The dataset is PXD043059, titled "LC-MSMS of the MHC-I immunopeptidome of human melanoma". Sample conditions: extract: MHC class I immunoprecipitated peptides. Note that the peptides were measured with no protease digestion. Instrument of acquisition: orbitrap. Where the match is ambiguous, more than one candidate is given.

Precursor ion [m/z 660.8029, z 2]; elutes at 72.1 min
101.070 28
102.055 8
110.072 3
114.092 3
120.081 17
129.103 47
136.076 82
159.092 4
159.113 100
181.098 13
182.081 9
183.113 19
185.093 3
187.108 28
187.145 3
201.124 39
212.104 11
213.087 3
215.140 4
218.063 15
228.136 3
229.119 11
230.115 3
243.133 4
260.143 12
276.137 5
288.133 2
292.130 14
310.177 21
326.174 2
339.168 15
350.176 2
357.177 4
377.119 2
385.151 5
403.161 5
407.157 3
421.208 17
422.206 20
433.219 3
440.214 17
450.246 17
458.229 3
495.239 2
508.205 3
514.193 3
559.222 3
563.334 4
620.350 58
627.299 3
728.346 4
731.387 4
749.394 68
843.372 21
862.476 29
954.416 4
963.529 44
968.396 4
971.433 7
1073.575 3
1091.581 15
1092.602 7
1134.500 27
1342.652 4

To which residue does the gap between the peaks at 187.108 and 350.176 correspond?
A gap of 163.068 fits tyrosine (Y), residue mass 163.063.

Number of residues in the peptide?
Number of residues: 10.

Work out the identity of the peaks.
y1	182.081
y2	310.177
y4	627.299
y5	728.346
y6	843.372
y7	971.433
y8	1134.500
b2	187.108
b3	350.176
a2	159.113
internal-DTW-H2O	385.151
internal-DTW	403.161
internal-YQD	407.157
internal-YQDT	508.205
imm Q	101.070
imm Y	136.076
imm W	159.092

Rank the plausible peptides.
SVYQDTWMKY [0.99]

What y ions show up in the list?
y1, y2, y4, y5, y6, y7 and y8.

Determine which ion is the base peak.
m/z 159.113: a2, the first 2 residues (SV), charge 1+, minus CO.